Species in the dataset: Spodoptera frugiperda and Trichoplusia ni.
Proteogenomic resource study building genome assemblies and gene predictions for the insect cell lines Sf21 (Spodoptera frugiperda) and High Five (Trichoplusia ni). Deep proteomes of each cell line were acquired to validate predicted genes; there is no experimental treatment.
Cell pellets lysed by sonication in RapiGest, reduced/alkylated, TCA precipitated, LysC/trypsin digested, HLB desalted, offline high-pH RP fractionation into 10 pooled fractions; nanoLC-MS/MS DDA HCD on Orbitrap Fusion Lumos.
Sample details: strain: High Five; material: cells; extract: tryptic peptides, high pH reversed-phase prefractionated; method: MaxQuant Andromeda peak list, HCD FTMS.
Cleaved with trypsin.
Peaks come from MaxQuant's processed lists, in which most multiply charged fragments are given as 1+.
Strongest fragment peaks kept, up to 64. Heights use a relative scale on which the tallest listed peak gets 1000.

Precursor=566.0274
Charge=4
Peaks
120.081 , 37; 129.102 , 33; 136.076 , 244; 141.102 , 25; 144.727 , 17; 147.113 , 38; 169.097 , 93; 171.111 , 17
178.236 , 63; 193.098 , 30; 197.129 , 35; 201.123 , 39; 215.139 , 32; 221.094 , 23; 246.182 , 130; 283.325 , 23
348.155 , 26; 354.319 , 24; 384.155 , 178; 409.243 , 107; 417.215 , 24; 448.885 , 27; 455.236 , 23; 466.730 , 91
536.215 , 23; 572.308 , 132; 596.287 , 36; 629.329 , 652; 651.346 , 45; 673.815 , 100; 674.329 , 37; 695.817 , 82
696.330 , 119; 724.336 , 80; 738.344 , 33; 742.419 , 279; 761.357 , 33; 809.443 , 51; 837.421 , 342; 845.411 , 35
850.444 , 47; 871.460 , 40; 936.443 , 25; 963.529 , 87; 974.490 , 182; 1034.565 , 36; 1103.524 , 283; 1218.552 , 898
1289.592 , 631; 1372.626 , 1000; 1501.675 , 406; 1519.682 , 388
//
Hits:
1) REAGYFLHEDATELGYYVK 99%
Modifications: none
Chemical formula: C104H149N25O32
Calculated monoisotopic mass: 2260.0800 Da
Error: +0.2 ppm
Intensity explained: 84%
Bond coverage: 13 of 18
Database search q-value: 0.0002
Observed mass: 2260.080 Da
Order not fixed by the main ion series: R1-F6
Fragment assignments: 1372.626 = b12-H2O+, 1218.552 = b10+, 629.329 = y5+, 1289.592 = b11+, 1501.675 = b13-H2O+, 1519.682 = b13+, 837.421 = b7+, 1103.524 = b9+, 742.419 = y6+, 136.076 = immonium Y, 974.490 = b8+, 384.155 = internal-GYY, 572.308 = y4+, 246.182 = y2+, 409.243 = y3+, 695.817 = b12++, 724.336 = b6+, 871.460 = y7+, 147.113 = y1+, 120.081 = immonium F, 845.411 = b15++, 129.102 = y1-H2O+, 193.098 = internal-GY-CO, 221.094 = internal-GY, 171.111 = internal-LG